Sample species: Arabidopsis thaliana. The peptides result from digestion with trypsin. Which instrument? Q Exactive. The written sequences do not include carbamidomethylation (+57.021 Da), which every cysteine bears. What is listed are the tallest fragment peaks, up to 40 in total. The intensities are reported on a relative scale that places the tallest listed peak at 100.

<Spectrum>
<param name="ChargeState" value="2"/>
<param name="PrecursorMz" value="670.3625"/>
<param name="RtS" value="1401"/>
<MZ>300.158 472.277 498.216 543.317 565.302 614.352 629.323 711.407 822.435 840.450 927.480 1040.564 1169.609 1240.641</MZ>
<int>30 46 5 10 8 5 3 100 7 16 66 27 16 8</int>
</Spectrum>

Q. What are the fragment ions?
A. y4 = 472.277; y5 +A = 543.317; y6 +A = 614.352; y7 +P = 711.407; y8 +E = 840.450; y9 +S = 927.480; y10 +L = 1040.564; y11 +E = 1169.609; y12 +A = 1240.641; b3 +VAE = 300.158; b6 +LSE = 629.323; y8-H2O = 822.435; PAAPEV internal = 565.302

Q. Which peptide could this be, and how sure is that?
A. VAELSEPAAPEVK, high

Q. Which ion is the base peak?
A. The identity of the m/z 711.407 peak is y7: the last 7 residues (PAAPEVK), charge 1+.

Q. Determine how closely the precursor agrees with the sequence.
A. Referenced to the computed m/z of 670.3588, the error is +5.5 ppm.

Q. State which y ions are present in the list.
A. y4, y5, y6, y7, y8, y9, y10, y11 and y12.

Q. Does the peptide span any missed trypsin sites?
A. No site was missed.